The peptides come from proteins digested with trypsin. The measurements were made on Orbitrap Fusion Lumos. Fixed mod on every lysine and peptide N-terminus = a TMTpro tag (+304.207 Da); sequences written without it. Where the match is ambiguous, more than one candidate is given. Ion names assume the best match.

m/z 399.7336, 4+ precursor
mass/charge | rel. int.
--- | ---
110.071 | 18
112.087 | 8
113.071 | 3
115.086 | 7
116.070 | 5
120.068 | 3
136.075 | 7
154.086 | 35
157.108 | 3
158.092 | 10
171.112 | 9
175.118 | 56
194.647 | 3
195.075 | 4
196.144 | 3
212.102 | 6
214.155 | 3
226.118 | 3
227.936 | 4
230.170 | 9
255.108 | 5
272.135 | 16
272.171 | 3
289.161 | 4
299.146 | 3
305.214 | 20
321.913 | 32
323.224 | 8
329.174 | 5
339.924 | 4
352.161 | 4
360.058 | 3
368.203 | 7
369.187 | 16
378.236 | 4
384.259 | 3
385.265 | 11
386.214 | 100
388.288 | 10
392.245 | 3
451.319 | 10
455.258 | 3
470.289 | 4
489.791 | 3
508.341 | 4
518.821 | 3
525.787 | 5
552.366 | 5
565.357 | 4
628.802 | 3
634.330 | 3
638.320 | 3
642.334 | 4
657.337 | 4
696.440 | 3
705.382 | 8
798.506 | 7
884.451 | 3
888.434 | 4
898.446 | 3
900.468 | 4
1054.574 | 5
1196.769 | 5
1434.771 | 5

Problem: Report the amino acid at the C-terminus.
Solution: Arginine, written R.

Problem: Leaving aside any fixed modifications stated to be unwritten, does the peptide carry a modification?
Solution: Negative.

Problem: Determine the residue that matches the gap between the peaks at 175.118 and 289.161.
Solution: Peak-to-peak difference 114.043; matches asparagine (N), residue mass 114.043.

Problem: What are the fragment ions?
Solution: 175.12 (y1 +R) | 289.16 (y2 +N) | 386.21 (y3 +P) | 657.34 (y5 +RD) | 329.17 (y5(2+)) | 392.25 (b1 +S) | 470.29 (b3(2+) +KD) | 157.11 (y1-H2O) | 158.09 (y1-NH3) | 272.14 (y2-NH3) | 368.20 (y3-H2O) | 369.19 (y3-NH3) | 112.09 (imm R-NH3) | 305.21 (tag ion)

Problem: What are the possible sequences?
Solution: SKDRDPNR (confidence 98%)

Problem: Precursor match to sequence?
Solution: The theoretical m/z is 399.7332, which gives an error of +1.0 ppm.

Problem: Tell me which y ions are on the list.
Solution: y1, y2, y3 and y5.

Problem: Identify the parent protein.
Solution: RNA-binding protein 27 (Rbm27, Q5SFM8), residues 187 to 194.

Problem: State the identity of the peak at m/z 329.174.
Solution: m/z 329.174: y5(2+), the last 5 residues (RDPNR), charge 2+.